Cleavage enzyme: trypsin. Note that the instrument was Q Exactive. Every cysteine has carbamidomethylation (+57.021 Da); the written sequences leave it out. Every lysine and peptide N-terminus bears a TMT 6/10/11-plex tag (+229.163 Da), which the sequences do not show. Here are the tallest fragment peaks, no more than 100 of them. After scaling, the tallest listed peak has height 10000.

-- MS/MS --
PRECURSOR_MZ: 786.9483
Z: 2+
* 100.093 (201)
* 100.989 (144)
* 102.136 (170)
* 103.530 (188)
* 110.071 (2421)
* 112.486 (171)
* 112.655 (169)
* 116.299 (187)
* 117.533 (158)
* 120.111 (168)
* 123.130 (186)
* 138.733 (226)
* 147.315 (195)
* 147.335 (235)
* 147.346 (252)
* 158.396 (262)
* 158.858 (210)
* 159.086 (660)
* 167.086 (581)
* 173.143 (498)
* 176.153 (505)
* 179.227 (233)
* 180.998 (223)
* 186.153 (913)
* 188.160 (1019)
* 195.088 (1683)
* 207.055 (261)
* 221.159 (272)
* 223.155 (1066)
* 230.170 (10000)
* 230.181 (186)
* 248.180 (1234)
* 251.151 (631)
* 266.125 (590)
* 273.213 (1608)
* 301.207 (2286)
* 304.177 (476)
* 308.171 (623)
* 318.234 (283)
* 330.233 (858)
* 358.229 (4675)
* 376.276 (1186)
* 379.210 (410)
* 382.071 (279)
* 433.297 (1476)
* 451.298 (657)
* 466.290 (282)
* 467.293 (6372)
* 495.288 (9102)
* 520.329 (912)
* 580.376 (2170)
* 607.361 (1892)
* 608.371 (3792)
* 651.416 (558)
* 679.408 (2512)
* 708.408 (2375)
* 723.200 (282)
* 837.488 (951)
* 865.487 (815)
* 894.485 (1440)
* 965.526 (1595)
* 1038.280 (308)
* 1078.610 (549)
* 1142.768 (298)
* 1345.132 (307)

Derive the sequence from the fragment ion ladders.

Precursor m/z 786.9483, charge 2+, neutral mass 1571.882 Da.

Start at 19.018 (water plus a proton) and follow the y series from the C-terminus:
y1 376.276: +357.258 = K(+229.16)
y2 433.297: +57.021 = G
y3 520.329: +87.032 = S
y4 607.361: +87.032 = S
y5 708.408: +101.047 = T
y6 894.485: +186.077 = W
y7 965.526: +71.041 = A
y8 1078.610: +113.084 = L/I
From the last y ion to the intact peptide (MH+): 494.28 = a mass that would fit H + Q, after taking off the terminal +229.16

b series read N-terminus first; origin at a proton (1.007):
b1 301.207: +300.200 = A with the terminal +229.16
b2 358.229: +57.022 = G
b3 495.288: +137.059 = H
b4 608.371: +113.083 = L/I
b5 679.408: +71.037 = A
b6 865.487: +186.079 = W

Answer: the peptide is AGHIAWTSSGK, with calculated mass 1571.883 Da. The steps do not tell L from I, so the letters chosen there are not shown by the ladders.

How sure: 99%
Fragment ions:
Imm-H 110.071
internal-GH 195.088
internal-HI-CO 223.155
intact tag 230.170
internal-HI 251.151
a1 273.213
b1 301.207
internal-GHI 308.171
a2 330.233
b2 358.229
y1 376.276
internal-GHIA 379.210
y2 433.297
a3 467.293
b3 495.288
y3 520.329
a4 580.376
y4 607.361
b4 608.371
a5 651.416
b5 679.408
y5 708.408
a6 837.488
b6 865.487
y6 894.485
y7 965.526
y8 1078.610